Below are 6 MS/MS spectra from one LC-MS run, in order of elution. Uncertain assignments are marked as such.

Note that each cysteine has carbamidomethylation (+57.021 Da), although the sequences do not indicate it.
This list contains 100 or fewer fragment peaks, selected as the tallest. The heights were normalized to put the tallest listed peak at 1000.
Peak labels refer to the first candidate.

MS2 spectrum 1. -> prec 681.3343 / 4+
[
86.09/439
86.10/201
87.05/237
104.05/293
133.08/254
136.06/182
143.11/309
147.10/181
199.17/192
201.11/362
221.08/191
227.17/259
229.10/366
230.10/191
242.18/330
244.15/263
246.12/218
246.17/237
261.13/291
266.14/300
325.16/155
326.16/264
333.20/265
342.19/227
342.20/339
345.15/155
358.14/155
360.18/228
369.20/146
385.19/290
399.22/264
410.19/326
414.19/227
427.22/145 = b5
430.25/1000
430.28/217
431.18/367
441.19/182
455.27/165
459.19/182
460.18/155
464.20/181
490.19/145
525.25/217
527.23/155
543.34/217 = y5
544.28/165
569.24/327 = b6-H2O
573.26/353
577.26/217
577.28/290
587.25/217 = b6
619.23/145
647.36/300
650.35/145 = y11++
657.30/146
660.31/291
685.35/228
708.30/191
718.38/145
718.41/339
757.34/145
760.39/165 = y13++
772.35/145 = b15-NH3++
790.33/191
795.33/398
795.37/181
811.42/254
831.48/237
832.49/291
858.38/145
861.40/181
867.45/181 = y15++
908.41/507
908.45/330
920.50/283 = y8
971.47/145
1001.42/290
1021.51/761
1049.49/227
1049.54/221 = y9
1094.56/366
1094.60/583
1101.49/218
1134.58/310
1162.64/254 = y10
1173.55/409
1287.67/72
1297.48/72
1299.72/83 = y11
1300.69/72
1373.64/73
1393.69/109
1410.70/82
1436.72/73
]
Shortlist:
- GGVNVCLASMLTGYHIEFETIPSVK, probability 90%
Taxon: Helicobacter pylori; Precursor neutral mass: 2721.308 Da; Order not fixed by the main ion series: G1-V5, L7-M10, L11-T12, G13-Y14, F18-T20, I21-K25

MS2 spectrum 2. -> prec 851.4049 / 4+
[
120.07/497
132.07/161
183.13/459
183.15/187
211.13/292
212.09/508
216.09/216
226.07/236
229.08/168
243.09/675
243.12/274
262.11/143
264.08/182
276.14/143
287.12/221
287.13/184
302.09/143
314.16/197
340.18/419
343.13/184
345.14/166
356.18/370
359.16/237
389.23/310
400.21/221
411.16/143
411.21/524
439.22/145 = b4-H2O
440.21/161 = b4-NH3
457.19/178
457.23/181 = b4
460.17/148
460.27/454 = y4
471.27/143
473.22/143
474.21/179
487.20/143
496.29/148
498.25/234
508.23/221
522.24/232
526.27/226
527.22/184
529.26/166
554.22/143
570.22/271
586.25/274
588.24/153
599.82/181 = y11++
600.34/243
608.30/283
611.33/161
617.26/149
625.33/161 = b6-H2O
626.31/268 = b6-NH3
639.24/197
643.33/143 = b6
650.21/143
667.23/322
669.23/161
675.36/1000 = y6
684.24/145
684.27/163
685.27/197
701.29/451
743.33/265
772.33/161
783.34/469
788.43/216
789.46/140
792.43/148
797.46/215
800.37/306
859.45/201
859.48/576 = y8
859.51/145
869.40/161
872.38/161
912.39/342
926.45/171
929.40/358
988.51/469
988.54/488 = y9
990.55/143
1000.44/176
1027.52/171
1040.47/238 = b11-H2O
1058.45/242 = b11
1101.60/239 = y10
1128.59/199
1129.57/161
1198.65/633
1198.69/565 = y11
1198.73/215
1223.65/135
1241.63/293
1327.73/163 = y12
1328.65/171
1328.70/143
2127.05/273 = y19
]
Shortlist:
- NQLTSVGDEGGFAPNFNNNVEPLEAISQAIEK, probability 90%
Taxon: Helicobacter pylori; Precursor neutral mass: 3401.590 Da; Order not fixed by the main ion series: N1-T4, S5-V6, G7-G11, F12-A13, P14-V20, A25-I26, S27-Q28, A29-K32

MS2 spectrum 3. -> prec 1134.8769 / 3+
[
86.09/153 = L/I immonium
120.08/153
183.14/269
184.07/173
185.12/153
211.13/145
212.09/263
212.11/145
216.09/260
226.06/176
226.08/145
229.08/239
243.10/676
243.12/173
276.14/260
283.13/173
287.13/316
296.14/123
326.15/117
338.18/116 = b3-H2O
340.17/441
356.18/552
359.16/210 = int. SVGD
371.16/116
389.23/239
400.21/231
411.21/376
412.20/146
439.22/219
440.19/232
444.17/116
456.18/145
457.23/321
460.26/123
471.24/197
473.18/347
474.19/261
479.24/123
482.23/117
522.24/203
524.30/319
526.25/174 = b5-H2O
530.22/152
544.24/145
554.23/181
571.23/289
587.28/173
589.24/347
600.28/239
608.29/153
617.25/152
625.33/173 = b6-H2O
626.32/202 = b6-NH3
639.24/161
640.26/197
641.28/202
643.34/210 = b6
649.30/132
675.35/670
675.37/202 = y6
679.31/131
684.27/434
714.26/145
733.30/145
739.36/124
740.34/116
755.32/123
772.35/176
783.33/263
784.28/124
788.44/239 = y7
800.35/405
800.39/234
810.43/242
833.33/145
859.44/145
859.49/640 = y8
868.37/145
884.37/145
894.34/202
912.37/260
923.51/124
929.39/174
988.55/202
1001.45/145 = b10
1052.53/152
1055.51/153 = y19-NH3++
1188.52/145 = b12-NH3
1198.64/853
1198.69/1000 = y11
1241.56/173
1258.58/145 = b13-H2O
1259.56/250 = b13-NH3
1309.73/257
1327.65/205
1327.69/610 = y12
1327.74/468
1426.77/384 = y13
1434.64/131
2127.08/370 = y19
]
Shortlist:
- NQLTSVGDEGGFAPNFNNNVEPLEAISQAIEK, probability 90%
Taxon: Helicobacter pylori; Precursor neutral mass: 3401.609 Da; Order not fixed by the main ion series: N1-V6, G7-G10, G11-A13, P14-N19, P22-E24, S27-K32

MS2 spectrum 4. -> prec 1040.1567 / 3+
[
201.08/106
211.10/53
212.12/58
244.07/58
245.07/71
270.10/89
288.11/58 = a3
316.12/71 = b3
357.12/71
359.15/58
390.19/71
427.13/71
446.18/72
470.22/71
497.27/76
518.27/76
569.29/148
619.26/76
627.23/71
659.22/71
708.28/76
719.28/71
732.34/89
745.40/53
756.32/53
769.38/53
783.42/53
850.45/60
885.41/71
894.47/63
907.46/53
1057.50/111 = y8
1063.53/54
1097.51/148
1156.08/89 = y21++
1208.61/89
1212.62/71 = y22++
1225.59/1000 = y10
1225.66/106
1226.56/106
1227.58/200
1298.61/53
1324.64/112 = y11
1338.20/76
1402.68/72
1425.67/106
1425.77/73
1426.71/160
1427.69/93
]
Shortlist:
- EDAESYLGESVTEAVITVPAYFNDSQRK, probability 60%
- anything else, probability 40%
Precursor neutral mass: 3117.448 Da

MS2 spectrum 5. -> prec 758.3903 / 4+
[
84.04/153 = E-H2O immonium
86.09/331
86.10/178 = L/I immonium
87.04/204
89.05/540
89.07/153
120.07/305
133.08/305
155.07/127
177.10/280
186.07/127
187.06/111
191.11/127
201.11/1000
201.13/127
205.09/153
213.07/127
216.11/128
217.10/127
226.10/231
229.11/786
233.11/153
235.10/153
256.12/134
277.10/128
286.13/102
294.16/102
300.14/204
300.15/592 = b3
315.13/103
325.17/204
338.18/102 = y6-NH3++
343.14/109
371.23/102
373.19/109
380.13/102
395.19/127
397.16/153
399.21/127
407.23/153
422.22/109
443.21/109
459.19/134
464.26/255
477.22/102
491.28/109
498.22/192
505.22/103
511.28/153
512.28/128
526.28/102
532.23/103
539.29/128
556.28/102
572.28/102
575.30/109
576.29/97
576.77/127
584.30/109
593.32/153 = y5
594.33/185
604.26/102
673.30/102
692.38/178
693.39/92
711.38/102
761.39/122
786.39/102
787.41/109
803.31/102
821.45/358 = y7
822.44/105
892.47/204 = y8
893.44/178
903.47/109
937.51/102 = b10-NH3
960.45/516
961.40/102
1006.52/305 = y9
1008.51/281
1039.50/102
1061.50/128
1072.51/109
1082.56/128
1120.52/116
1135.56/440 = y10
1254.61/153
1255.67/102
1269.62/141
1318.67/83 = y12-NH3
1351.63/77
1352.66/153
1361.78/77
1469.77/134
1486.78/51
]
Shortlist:
- DIAVLTGGQVISEELGLSLENAEVEFLGK, probability 60%
- anything else, probability 40%
Precursor neutral mass: 3029.532 Da

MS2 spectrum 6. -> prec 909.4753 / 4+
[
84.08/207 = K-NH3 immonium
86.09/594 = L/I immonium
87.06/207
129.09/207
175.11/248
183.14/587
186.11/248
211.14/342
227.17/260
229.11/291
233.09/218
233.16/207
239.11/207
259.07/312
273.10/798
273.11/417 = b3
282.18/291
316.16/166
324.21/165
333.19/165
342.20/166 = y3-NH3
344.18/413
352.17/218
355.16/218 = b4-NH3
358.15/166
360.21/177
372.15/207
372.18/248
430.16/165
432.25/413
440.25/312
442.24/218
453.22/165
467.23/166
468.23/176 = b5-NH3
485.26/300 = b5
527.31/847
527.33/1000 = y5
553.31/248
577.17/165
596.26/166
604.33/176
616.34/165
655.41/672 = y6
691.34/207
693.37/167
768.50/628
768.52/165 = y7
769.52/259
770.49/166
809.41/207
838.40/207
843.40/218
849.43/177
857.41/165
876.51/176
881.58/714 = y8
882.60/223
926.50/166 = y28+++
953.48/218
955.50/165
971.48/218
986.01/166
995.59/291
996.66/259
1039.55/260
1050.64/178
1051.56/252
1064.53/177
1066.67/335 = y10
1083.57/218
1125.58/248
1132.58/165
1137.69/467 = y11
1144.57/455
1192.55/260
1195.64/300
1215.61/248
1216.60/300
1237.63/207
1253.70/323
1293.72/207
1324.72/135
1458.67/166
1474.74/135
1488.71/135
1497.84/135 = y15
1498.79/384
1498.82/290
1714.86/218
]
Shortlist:
- SANVILFIDEIHTIVGAGASEGGMDAANILKPALAR, probability 90%
Taxon: Helicobacter pylori; Precursor neutral mass: 3633.872 Da; Order not fixed by the main ion series: S1-N3, V4-I5, L6-I8, D9-E21, G22-D25, A27-N28, P32-R36

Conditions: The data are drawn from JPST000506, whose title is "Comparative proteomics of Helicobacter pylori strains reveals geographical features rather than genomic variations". Sample conditions: organism: Helicobacter pylori. The digesting enzyme was trypsin.